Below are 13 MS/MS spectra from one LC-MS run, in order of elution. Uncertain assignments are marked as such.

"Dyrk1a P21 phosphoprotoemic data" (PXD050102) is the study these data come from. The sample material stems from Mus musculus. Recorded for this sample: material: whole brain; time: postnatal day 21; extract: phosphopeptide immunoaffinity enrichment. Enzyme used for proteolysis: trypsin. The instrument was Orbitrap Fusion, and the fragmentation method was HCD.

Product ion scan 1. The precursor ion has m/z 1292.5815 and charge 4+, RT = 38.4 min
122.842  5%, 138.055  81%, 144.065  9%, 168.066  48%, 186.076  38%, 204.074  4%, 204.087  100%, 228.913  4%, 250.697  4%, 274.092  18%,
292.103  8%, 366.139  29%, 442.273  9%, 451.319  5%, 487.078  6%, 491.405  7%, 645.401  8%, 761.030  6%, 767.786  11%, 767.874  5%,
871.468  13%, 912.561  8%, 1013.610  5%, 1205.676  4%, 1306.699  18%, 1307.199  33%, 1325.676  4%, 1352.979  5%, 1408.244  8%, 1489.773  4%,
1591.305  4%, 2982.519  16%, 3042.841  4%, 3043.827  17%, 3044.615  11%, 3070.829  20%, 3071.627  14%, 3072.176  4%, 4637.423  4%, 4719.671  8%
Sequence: [TMTpro]-HPSDNNTNLVTPAVGHK[TMTpro], glycosylated (about 2758 Da of glycan, composition uncertain) (90%)
Annotated peaks:
122.842  5% = none, 138.055  81% = oxonium HexNAc fragment, 144.065  9% = oxonium HexNAc fragment, 168.066  48% = oxonium HexNAc-2H2O, 186.076  38% = oxonium HexNAc-H2O, 204.074  4% = none, 204.087  100% = oxonium HexNAc, 228.913  4% = none, 250.697  4% = none, 274.092  18% = oxonium NeuAc-H2O,
292.103  8% = oxonium NeuAc, 366.139  29% = oxonium HexHexNAc, 442.273  9% = b1, 451.319  5% = y1, 487.078  6% = none, 491.405  7% = none, 645.401  8% = y3, 761.030  6% = none, 767.786  11% = none, 767.874  5% = none,
871.468  13% = Y1 3+, 912.561  8% = y6, 1013.610  5% = y7, 1205.676  4% = none, 1306.699  18% = Y1 2+, 1307.199  33% = Y1 2+ 13C, 1325.676  4% = none, 1352.979  5% = none, 1408.244  8% = Y2 2+, 1489.773  4% = none,
1591.305  4% = none, 2982.519  16% = none, 3042.841  4% = none, 3043.827  17% = none, 3044.615  11% = none, 3070.829  20% = none, 3071.627  14% = none, 3072.176  4% = none, 4637.423  4% = none, 4719.671  8% = none

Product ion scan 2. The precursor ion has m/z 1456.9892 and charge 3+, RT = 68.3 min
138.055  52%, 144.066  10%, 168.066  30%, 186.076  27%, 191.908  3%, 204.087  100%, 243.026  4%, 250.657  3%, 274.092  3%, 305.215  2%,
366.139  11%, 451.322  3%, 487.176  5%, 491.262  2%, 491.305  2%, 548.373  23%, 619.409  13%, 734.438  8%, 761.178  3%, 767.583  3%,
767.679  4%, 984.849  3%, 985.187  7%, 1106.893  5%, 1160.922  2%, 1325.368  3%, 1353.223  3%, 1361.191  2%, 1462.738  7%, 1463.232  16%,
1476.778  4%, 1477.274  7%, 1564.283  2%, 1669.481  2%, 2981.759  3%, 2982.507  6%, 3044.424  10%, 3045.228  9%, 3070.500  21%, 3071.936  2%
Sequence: [TMTpro]-GTNESEASSTQFTTEIDAPK[TMTpro] plus an N-glycan near 1648 Da; its composition is open (90%)
Annotated peaks:
138.055  52% = oxonium HexNAc fragment, 144.066  10% = oxonium HexNAc fragment, 168.066  30% = oxonium HexNAc-2H2O, 186.076  27% = oxonium HexNAc-H2O, 191.908  3% = none, 204.087  100% = oxonium HexNAc, 243.026  4% = none, 250.657  3% = none, 274.092  3% = none, 305.215  2% = tag ion,
366.139  11% = oxonium HexHexNAc, 451.322  3% = y1, 487.176  5% = none, 491.262  2% = none, 491.305  2% = none, 548.373  23% = y2, 619.409  13% = y3, 734.438  8% = y4, 761.178  3% = none, 767.583  3% = none,
767.679  4% = none, 984.849  3% = none, 985.187  7% = none, 1106.893  5% = none, 1160.922  2% = none, 1325.368  3% = none, 1353.223  3% = none, 1361.191  2% = Y0 2+, 1462.738  7% = Y1 2+, 1463.232  16% = Y1 2+ 13C,
1476.778  4% = none, 1477.274  7% = none, 1564.283  2% = Y2 2+, 1669.481  2% = none, 2981.759  3% = none, 2982.507  6% = none, 3044.424  10% = none, 3045.228  9% = none, 3070.500  21% = Y1+Fuc, 3071.936  2% = none

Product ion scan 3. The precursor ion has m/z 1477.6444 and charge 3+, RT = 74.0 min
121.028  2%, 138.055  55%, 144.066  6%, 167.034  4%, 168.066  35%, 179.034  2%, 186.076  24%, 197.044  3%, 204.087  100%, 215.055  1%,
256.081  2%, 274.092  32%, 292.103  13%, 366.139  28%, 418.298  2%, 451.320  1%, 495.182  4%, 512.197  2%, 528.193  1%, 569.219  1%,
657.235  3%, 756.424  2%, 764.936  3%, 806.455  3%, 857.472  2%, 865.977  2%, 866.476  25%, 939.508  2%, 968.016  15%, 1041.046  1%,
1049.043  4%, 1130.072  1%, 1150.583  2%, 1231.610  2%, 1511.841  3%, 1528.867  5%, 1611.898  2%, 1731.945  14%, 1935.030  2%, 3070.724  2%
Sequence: [TMTpro]-LSVEC[Carbamidomethyl]ANK[TMTpro], glycosylated (about 2902 Da of glycan, composition uncertain) (90%)
Annotated peaks:
121.028  2% = none, 138.055  55% = oxonium HexNAc fragment, 144.066  6% = oxonium HexNAc fragment, 167.034  4% = none, 168.066  35% = oxonium HexNAc-2H2O, 179.034  2% = none, 186.076  24% = oxonium HexNAc-H2O, 197.044  3% = none, 204.087  100% = oxonium HexNAc, 215.055  1% = none,
256.081  2% = none, 274.092  32% = oxonium NeuAc-H2O, 292.103  13% = oxonium NeuAc, 366.139  28% = oxonium HexHexNAc, 418.298  2% = b1, 451.320  1% = y1, 495.182  4% = none, 512.197  2% = none, 528.193  1% = oxonium Hex2HexNAc, 569.219  1% = none,
657.235  3% = oxonium HexHexNAcNeuAc, 756.424  2% = none, 764.936  3% = Y0 2+, 806.455  3% = none, 857.472  2% = none, 865.977  2% = none, 866.476  25% = Y1 2+, 939.508  2% = none, 968.016  15% = Y2 2+, 1041.046  1% = none,
1049.043  4% = Y3 2+, 1130.072  1% = Y4 2+, 1150.583  2% = none, 1231.610  2% = none, 1511.841  3% = none, 1528.867  5% = Y0, 1611.898  2% = none, 1731.945  14% = Y1, 1935.030  2% = Y2, 3070.724  2% = none

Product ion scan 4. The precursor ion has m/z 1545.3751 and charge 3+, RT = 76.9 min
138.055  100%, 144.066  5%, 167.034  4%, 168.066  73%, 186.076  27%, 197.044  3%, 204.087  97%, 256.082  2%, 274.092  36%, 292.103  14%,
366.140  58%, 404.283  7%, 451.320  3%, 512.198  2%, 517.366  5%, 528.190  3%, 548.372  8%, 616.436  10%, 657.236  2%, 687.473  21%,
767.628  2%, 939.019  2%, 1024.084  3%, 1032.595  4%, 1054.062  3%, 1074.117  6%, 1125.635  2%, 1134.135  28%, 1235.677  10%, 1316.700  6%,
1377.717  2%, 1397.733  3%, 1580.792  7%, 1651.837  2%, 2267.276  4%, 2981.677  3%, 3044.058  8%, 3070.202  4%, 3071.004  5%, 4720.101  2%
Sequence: [TMTpro]-VLVAPPSEEANTTK[TMTpro] carrying about 2570 Da of N-glycan of unsettled composition (90%)
Annotated peaks:
138.055  100% = oxonium HexNAc fragment, 144.066  5% = oxonium HexNAc fragment, 167.034  4% = none, 168.066  73% = oxonium HexNAc-2H2O, 186.076  27% = oxonium HexNAc-H2O, 197.044  3% = none, 204.087  97% = oxonium HexNAc, 256.082  2% = none, 274.092  36% = oxonium NeuAc-H2O, 292.103  14% = oxonium NeuAc,
366.140  58% = oxonium HexHexNAc, 404.283  7% = b1, 451.320  3% = y1, 512.198  2% = none, 517.366  5% = b2, 528.190  3% = oxonium Hex2HexNAc, 548.372  8% = none, 616.436  10% = b3, 657.236  2% = oxonium HexHexNAcNeuAc, 687.473  21% = b4,
767.628  2% = none, 939.019  2% = none, 1024.084  3% = none, 1032.595  4% = Y0 2+, 1054.062  3% = none, 1074.117  6% = none, 1125.635  2% = none, 1134.135  28% = Y1 2+, 1235.677  10% = Y2 2+, 1316.700  6% = Y3 2+,
1377.717  2% = y10, 1397.733  3% = Y4 2+, 1580.792  7% = none, 1651.837  2% = none, 2267.276  4% = Y1, 2981.677  3% = none, 3044.058  8% = none, 3070.202  4% = none, 3071.004  5% = none, 4720.101  2% = none

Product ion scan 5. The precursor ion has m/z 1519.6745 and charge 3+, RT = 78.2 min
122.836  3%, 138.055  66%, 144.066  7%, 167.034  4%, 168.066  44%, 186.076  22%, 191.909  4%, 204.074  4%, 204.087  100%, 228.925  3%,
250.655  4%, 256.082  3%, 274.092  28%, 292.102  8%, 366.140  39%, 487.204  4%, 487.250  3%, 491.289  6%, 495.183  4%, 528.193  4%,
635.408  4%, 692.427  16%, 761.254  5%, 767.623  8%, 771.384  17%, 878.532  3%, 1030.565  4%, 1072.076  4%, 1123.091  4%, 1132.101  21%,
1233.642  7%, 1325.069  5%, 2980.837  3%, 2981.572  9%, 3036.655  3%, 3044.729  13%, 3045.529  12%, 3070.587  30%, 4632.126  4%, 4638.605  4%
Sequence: [TMTpro]-YTSDPN[Glycan:HexNAc4Hex5NeuAc3]VTSVGPSK[TMTpro] via the M+1 peak (90%)
Annotated peaks:
122.836  3% = none, 138.055  66% = oxonium HexNAc fragment, 144.066  7% = oxonium HexNAc fragment, 167.034  4% = none, 168.066  44% = oxonium HexNAc-2H2O, 186.076  22% = oxonium HexNAc-H2O, 191.909  4% = none, 204.074  4% = none, 204.087  100% = oxonium HexNAc, 228.925  3% = none,
250.655  4% = none, 256.082  3% = none, 274.092  28% = oxonium NeuAc-H2O, 292.102  8% = oxonium NeuAc, 366.140  39% = oxonium HexHexNAc, 487.204  4% = none, 487.250  3% = none, 491.289  6% = none, 495.183  4% = none, 528.193  4% = oxonium Hex2HexNAc,
635.408  4% = y3, 692.427  16% = y4, 761.254  5% = none, 767.623  8% = none, 771.384  17% = b4, 878.532  3% = y6, 1030.565  4% = Y0 2+, 1072.076  4% = none, 1123.091  4% = none, 1132.101  21% = Y1 2+,
1233.642  7% = Y2 2+, 1325.069  5% = none, 2980.837  3% = none, 2981.572  9% = none, 3036.655  3% = none, 3044.729  13% = none, 3045.529  12% = none, 3070.587  30% = none, 4632.126  4% = none, 4638.605  4% = none

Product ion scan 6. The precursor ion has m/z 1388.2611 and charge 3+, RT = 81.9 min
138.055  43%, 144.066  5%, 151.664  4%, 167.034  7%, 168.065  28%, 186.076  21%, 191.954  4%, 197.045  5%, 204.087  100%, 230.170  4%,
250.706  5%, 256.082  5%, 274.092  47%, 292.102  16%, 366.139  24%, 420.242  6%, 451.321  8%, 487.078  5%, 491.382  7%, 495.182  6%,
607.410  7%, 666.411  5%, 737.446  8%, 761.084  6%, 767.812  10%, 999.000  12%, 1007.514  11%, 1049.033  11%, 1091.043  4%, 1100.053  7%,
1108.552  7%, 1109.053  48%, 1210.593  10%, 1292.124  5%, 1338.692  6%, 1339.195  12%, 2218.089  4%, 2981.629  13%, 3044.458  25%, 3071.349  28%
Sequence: [TMTpro]-DYGNYTC[Carbamidomethyl]VATNK[TMTpro] plus an N-glycan near 2148 Da; its composition is open, taking the precursor as the M+1 isotope peak (90%)
Annotated peaks:
138.055  43% = oxonium HexNAc fragment, 144.066  5% = oxonium HexNAc fragment, 151.664  4% = none, 167.034  7% = none, 168.065  28% = oxonium HexNAc-2H2O, 186.076  21% = oxonium HexNAc-H2O, 191.954  4% = none, 197.045  5% = none, 204.087  100% = oxonium HexNAc, 230.170  4% = none,
250.706  5% = none, 256.082  5% = none, 274.092  47% = oxonium NeuAc-H2O, 292.102  16% = oxonium NeuAc, 366.139  24% = oxonium HexHexNAc, 420.242  6% = b1, 451.321  8% = y1, 487.078  5% = none, 491.382  7% = none, 495.182  6% = none,
607.410  7% = none, 666.411  5% = y3, 737.446  8% = y4, 761.084  6% = none, 767.812  10% = none, 999.000  12% = none, 1007.514  11% = Y0 2+, 1049.033  11% = none, 1091.043  4% = none, 1100.053  7% = none,
1108.552  7% = none, 1109.053  48% = Y1 2+, 1210.593  10% = Y2 2+, 1292.124  5% = none, 1338.692  6% = none, 1339.195  12% = none, 2218.089  4% = none, 2981.629  13% = none, 3044.458  25% = none, 3071.349  28% = none

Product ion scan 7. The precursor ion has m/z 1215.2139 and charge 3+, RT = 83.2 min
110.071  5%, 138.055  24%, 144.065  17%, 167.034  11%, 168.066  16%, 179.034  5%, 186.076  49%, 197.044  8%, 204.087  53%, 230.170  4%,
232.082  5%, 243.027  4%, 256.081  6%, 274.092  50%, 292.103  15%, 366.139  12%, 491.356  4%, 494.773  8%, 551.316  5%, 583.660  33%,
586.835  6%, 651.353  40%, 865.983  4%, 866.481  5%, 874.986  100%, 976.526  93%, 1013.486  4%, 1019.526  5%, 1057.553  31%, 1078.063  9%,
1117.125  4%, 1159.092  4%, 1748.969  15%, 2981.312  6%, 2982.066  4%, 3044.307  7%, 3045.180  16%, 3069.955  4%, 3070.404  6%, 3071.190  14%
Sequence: no reliable match

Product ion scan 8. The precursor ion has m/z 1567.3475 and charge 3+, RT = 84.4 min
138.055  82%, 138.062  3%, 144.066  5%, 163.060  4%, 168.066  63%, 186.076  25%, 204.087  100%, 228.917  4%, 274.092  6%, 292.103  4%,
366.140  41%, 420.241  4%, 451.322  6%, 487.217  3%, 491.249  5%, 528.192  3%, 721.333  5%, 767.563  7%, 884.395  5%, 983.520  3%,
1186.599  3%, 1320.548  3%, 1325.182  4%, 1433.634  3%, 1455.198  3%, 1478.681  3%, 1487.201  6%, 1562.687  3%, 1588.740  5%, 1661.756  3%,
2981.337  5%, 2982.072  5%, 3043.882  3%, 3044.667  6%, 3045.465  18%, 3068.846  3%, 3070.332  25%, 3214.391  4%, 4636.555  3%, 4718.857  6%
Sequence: not identified

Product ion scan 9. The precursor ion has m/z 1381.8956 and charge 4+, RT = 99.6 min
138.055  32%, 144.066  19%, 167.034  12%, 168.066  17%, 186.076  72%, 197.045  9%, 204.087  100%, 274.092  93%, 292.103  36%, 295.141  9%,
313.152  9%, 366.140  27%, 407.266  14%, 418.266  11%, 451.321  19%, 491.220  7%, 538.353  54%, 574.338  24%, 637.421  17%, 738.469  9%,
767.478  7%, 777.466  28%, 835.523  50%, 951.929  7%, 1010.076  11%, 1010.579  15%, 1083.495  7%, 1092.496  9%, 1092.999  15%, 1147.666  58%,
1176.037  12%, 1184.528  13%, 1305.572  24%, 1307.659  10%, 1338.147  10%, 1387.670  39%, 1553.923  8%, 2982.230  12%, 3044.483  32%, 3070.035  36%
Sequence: unknown

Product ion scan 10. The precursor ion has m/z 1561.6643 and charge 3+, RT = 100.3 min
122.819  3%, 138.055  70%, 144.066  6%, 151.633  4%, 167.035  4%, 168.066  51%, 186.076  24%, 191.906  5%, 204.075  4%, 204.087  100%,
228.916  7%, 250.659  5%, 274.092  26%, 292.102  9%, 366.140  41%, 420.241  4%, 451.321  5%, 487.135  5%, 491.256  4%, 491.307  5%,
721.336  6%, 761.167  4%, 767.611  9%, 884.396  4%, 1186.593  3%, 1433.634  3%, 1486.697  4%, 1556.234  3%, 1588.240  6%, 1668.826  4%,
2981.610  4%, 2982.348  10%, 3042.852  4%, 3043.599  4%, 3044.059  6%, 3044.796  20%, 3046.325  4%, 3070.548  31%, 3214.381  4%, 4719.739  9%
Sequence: [TMTpro]-DEGDYFC[Carbamidomethyl]ELQVSGANPM[Oxidation]SSN[Glycan:HexNAc3Hex5NeuAc1]K[TMTpro] (90%)
Annotated peaks:
122.819  3% = none, 138.055  70% = oxonium HexNAc fragment, 144.066  6% = oxonium HexNAc fragment, 151.633  4% = none, 167.035  4% = none, 168.066  51% = oxonium HexNAc-2H2O, 186.076  24% = oxonium HexNAc-H2O, 191.906  5% = none, 204.075  4% = none, 204.087  100% = oxonium HexNAc,
228.916  7% = none, 250.659  5% = none, 274.092  26% = oxonium NeuAc-H2O, 292.102  9% = oxonium NeuAc, 366.140  41% = oxonium HexHexNAc, 420.241  4% = b1, 451.321  5% = y1, 487.135  5% = none, 491.256  4% = none, 491.307  5% = none,
721.336  6% = b4, 761.167  4% = none, 767.611  9% = none, 884.396  4% = b5, 1186.593  3% = none, 1433.634  3% = b9, 1486.697  4% = Y0 2+, 1556.234  3% = none, 1588.240  6% = Y1 2+, 1668.826  4% = none,
2981.610  4% = none, 2982.348  10% = none, 3042.852  4% = none, 3043.599  4% = none, 3044.059  6% = none, 3044.796  20% = none, 3046.325  4% = none, 3070.548  31% = none, 3214.381  4% = none, 4719.739  9% = none

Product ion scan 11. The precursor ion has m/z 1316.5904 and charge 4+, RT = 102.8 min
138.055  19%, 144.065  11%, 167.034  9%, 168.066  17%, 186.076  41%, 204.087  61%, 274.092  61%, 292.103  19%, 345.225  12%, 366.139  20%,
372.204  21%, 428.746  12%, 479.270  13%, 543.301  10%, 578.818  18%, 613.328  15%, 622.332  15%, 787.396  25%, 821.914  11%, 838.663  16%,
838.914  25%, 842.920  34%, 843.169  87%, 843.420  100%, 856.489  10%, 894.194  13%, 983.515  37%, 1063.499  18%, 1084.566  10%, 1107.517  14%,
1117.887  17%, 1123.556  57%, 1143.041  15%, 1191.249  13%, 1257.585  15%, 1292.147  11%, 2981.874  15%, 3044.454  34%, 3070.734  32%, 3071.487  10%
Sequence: no confident match

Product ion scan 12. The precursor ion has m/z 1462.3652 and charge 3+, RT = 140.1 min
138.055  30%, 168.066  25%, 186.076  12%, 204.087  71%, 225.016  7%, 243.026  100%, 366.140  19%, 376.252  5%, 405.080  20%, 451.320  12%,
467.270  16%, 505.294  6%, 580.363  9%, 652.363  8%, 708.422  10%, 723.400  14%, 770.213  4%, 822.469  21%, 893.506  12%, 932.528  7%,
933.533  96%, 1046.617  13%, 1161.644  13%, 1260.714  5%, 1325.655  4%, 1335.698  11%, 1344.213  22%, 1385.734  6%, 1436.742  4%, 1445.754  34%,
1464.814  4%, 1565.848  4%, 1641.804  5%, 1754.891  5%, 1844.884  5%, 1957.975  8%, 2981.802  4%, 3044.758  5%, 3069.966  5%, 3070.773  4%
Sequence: [TMTpro]-AEFAVANDTGFVDIPQQEK[TMTpro] with an N-glycan of about 1696 Da, composition not settled, taking the precursor as the M+2 isotope peak (90%)
Annotated peaks:
138.055  30% = oxonium HexNAc fragment, 168.066  25% = oxonium HexNAc-2H2O, 186.076  12% = oxonium HexNAc-H2O, 204.087  71% = oxonium HexNAc, 225.016  7% = none, 243.026  100% = none, 366.140  19% = oxonium HexHexNAc, 376.252  5% = b1, 405.080  20% = none, 451.320  12% = y1,
467.270  16% = y5 2+, 505.294  6% = b2, 580.363  9% = y2, 652.363  8% = b3, 708.422  10% = y3, 723.400  14% = b4, 770.213  4% = none, 822.469  21% = b5, 893.506  12% = b6, 932.528  7% = none,
933.533  96% = y5, 1046.617  13% = y6, 1161.644  13% = y7, 1260.714  5% = y8, 1325.655  4% = none, 1335.698  11% = none, 1344.213  22% = Y0 2+, 1385.734  6% = none, 1436.742  4% = none, 1445.754  34% = Y1 2+,
1464.814  4% = y10, 1565.848  4% = y11, 1641.804  5% = b13, 1754.891  5% = b14, 1844.884  5% = none, 1957.975  8% = none, 2981.802  4% = none, 3044.758  5% = none, 3069.966  5% = none, 3070.773  4% = none

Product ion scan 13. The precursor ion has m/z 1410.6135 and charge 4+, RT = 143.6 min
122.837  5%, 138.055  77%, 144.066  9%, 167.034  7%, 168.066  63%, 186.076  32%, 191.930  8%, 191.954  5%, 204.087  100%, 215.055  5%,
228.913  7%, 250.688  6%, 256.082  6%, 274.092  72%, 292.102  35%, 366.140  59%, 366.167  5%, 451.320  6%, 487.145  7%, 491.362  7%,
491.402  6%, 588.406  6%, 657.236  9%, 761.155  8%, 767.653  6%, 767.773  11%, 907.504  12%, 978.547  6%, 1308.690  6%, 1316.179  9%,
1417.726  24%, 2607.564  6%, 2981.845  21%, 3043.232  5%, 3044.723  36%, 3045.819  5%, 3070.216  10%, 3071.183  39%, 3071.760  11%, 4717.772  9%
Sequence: [TMTpro]-AVISMLNETM[Oxidation]NEAPEETK[TMTpro] with an N-glycan of about 3008 Da, composition not settled (90%)
Annotated peaks:
122.837  5% = none, 138.055  77% = oxonium HexNAc fragment, 144.066  9% = oxonium HexNAc fragment, 167.034  7% = none, 168.066  63% = oxonium HexNAc-2H2O, 186.076  32% = oxonium HexNAc-H2O, 191.930  8% = none, 191.954  5% = none, 204.087  100% = oxonium HexNAc, 215.055  5% = none,
228.913  7% = none, 250.688  6% = none, 256.082  6% = none, 274.092  72% = oxonium NeuAc-H2O, 292.102  35% = oxonium NeuAc, 366.140  59% = oxonium HexHexNAc, 366.167  5% = none, 451.320  6% = y1, 487.145  7% = none, 491.362  7% = none,
491.402  6% = none, 588.406  6% = b3, 657.236  9% = oxonium HexHexNAcNeuAc, 761.155  8% = none, 767.653  6% = none, 767.773  11% = none, 907.504  12% = y5, 978.547  6% = y6, 1308.690  6% = none, 1316.179  9% = Y0 2+,
1417.726  24% = Y1 2+, 2607.564  6% = none, 2981.845  21% = none, 3043.232  5% = none, 3044.723  36% = none, 3045.819  5% = none, 3070.216  10% = none, 3071.183  39% = none, 3071.760  11% = none, 4717.772  9% = none